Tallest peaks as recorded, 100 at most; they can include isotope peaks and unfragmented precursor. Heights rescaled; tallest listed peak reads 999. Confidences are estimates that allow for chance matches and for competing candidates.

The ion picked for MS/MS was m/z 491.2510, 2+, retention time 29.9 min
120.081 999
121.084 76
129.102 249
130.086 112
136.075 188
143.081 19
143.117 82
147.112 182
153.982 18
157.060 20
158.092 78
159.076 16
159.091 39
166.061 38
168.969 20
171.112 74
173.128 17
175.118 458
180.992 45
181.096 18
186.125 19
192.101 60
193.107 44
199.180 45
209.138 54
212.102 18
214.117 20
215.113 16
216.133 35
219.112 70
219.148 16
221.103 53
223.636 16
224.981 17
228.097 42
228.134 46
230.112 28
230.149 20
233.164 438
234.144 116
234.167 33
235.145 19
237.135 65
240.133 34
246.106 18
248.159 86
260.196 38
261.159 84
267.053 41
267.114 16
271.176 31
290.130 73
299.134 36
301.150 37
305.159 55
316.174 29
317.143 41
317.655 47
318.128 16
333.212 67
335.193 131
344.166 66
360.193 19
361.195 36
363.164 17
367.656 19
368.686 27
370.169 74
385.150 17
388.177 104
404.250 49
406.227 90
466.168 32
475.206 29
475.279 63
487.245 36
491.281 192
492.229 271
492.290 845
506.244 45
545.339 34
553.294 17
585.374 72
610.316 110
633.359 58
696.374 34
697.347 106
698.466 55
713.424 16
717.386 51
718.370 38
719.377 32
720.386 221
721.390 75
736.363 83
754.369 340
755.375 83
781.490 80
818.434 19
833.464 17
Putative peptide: GGLGSGFASTK - very strong, 99%
Modifications: none
Elemental formula: C42H68N12O15
Error: -5.4 ppm
Share of listed intensity explained: 33%
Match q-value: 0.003
Protein match: Multifunctional protein CAD (Cad, B2RQC6)
Position in protein: 561-571
Organism: Mus musculus
Termini: one end was not made by the enzyme
Stretches of unproven order: G1-L3
Explained peaks:
120.081  imm F
754.369  y8
129.102  y1-H2O
147.112  y1
335.193  y3
130.086  y1-NH3
610.316  y6
697.347  y7
406.227  y4
248.159  y2
736.363  y8-H2O
755.375  y8 M+1
121.084  imm F M+1
228.134  b3
368.686  y8-H2O++
230.149  y2-H2O
553.294  y5
363.164  internal SGFA

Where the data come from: Material from Mus musculus was analysed. Sample conditions: material: male germ cells; fraction: fraction 5. Digestion protease: trypsin. MS/MS on Q Exactive HF, fragmentation by HCD.